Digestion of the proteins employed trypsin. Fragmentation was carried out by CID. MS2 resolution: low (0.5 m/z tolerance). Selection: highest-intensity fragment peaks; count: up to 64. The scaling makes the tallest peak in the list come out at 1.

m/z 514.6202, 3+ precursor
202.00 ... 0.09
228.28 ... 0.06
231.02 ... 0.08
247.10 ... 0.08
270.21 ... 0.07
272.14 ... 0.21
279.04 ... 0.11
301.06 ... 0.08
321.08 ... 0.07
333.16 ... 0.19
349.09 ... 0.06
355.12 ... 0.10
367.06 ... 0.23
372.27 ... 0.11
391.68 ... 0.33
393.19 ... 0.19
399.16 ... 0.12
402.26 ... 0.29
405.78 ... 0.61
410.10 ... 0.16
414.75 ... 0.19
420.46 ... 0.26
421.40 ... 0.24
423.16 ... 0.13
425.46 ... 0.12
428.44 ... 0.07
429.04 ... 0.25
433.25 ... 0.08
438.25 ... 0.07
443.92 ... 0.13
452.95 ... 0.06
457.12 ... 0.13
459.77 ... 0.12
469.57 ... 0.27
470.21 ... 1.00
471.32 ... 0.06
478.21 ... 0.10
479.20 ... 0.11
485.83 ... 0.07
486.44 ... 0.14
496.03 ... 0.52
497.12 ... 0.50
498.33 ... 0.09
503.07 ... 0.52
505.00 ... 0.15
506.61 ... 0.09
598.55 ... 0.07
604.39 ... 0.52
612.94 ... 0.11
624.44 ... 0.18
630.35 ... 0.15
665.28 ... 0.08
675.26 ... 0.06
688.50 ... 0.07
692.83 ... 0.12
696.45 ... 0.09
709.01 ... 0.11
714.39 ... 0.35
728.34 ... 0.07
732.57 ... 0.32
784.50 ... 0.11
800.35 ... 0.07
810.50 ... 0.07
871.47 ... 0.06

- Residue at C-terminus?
  Lysine (K)

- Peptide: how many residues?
  Number of residues: 14.

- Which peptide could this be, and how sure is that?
  LRPAEGWQTIATAK
Confidence: near certain

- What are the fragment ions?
  b8++ 470.21; b7++ 405.78; y5 503.07; y6 604.39; y7 732.57; y7++ or b3 367.06; b6 624.44; y8++ 459.77; y4-H2O 372.27; b2 270.21; b4 438.25; b7 810.50

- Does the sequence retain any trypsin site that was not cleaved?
  No missed cleavages.

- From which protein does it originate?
  Nitrate reductase alpha chain (narG, P42175), residues 575 to 588.